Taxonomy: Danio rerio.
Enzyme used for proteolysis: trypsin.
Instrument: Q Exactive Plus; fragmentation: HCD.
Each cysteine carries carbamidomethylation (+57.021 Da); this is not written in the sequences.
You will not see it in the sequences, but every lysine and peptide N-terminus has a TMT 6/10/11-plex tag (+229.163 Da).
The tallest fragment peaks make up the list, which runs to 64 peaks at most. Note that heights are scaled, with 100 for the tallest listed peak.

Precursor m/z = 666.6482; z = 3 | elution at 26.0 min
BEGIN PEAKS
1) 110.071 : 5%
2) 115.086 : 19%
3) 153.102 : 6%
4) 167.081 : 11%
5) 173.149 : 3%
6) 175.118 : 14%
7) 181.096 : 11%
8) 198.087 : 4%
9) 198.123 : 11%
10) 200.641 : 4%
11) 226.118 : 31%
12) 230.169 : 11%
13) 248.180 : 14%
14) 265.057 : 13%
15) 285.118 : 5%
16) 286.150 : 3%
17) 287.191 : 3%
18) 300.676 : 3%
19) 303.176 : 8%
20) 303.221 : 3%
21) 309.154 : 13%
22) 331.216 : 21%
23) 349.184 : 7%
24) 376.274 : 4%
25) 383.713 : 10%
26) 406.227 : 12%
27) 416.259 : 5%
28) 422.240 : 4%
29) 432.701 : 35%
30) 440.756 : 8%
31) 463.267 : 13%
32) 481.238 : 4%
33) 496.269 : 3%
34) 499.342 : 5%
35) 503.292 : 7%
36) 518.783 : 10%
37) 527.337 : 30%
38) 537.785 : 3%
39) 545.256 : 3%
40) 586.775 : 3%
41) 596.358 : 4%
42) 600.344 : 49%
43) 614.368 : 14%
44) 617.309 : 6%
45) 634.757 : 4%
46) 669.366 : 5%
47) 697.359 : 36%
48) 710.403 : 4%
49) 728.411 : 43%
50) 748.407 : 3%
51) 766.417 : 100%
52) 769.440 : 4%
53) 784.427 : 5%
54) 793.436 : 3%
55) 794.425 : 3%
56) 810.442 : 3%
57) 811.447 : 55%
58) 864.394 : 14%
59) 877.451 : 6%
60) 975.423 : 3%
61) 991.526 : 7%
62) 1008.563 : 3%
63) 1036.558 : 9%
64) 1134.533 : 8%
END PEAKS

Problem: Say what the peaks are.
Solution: y1 = 175.118, internal-PQ-CO = 198.123, internal-PQ = 226.118, intact tag = 230.169, internal-PS(+79.97) = 265.057, y2-NH3 = 286.150, y5++ = 300.676, y2 = 303.176, a1 = 303.221, b1 = 331.216, y7-H3PO4++ = 383.713, y3 = 416.259, y7++ = 432.701, y9-H3PO4++ = 496.269, a3 = 499.342, y4 = 503.292, b3 = 527.337, y9++ = 545.256, y10-H3PO4++ = 586.775, b4-H2O = 596.358, y5 = 600.344, b4 = 614.368, y6-H3PO4 = 669.366, b5-H2O = 710.403, b5 = 728.411, y7-H3PO4 = 766.417, b6-H3PO4 = 811.447, y7 = 864.394, y8-NH3 = 975.423, y9-H3PO4 = 991.526, b8-H3PO4 = 1036.558, b8 = 1134.533

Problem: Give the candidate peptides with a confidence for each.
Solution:
- TPVSNT(+79.97)PQPS(+79.97)PSLQR [0.99]